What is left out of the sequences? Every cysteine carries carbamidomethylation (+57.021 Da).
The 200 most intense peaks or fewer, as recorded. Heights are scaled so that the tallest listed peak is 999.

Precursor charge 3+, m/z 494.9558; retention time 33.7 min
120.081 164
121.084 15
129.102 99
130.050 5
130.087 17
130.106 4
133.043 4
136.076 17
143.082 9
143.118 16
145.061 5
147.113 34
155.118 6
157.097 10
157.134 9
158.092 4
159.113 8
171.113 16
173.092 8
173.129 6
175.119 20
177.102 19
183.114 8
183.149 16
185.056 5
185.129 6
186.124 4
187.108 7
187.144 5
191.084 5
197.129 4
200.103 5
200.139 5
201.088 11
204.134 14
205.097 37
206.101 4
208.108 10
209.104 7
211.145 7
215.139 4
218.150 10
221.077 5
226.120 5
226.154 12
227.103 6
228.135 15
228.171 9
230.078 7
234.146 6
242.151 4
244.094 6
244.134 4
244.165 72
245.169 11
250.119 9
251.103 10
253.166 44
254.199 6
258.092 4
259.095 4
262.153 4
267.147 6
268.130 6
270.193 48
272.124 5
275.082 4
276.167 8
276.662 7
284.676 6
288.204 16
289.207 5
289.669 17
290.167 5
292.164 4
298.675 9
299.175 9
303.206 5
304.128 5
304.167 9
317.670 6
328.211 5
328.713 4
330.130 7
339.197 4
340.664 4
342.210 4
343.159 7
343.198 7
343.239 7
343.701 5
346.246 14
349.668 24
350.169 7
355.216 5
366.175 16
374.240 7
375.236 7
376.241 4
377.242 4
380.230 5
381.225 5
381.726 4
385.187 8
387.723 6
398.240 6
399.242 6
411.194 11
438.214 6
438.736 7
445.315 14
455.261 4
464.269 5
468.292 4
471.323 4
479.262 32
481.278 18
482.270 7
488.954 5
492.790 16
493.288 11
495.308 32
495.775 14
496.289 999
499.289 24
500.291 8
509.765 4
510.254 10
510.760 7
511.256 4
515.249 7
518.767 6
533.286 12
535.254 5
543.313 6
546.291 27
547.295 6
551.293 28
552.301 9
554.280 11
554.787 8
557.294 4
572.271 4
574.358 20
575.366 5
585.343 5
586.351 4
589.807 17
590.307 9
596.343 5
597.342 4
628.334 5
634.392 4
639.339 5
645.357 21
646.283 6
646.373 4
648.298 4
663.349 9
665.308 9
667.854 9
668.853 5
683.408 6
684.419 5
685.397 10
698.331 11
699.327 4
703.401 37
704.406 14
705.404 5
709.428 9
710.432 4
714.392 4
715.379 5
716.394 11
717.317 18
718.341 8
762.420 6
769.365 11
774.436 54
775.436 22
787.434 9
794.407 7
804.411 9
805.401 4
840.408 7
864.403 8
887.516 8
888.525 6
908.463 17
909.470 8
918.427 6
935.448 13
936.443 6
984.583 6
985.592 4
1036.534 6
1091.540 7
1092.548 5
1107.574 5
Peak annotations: 129.102 = y1-H2O | 130.087 = y1-NH3 | 130.106 = y1-H2O isotope | 143.082 = b2++ | 147.113 = y1 | 200.139 = y2-H2O | 218.150 = y2 | 267.147 = b2-H2O | 268.130 = b2-NH3 | 289.669 = b5-H2O++ | 290.167 = b5-H2O++ isotope | 298.675 = b5++ | 330.130 = AEE internal | 343.198 = y6-H2O++ | 343.701 = y6-H2O++ isotope | 346.246 = y3 | 355.216 = b6++ | 380.230 = b3-H2O | 387.723 = y7++ | 398.240 = b3 | 445.315 = y4 | 455.261 = b8++ | 481.278 = b4-H2O | 482.270 = b4-NH3 | 488.954 = prec-H2O+++ | 492.790 = y9++ | 493.288 = y9++ isotope | 499.289 = b4 | 500.291 = b4 isotope | 543.313 = y10++ | 574.358 = y5 | 575.366 = y5 isotope | 596.343 = b5 | 597.342 = b5 isotope | 639.339 = PLAEEV internal | 685.397 = y6-H2O | 703.401 = y6 | 704.406 = y6 isotope | 705.404 = y6 2nd isotope | 709.428 = b6 | 710.432 = b6 isotope | 774.436 = y7 | 775.436 = y7 isotope | 887.516 = y8 | 888.525 = y8 isotope | 984.583 = y9 | 985.592 = y9 isotope
Peptide call: (ac)-NKITPLAEEVKAK (90%)
PTMs: acetylation on the N-terminus; Formula: C66H115N17O21; Calculated mass: 1481.8453 Da; Precursor mass error: +0.2 ppm; Share of listed intensity explained: 19%; Backbone bonds with an ion: 11 of 12; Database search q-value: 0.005; From protein: Apolipoprotein A-I (LOC127362115, A0A8P4GDQ8); Protein positions: 236-248; Measured neutral mass: 1481.846 Da

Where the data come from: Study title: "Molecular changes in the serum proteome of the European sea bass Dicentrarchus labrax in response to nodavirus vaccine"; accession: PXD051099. The specimen is from Dicentrarchus labrax. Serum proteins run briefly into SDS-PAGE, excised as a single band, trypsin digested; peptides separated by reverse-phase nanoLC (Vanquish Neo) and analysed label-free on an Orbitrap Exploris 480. Experimental condition: material: blood serum. Proteolysis: trypsin. The instrument used was Orbitrap Exploris 480.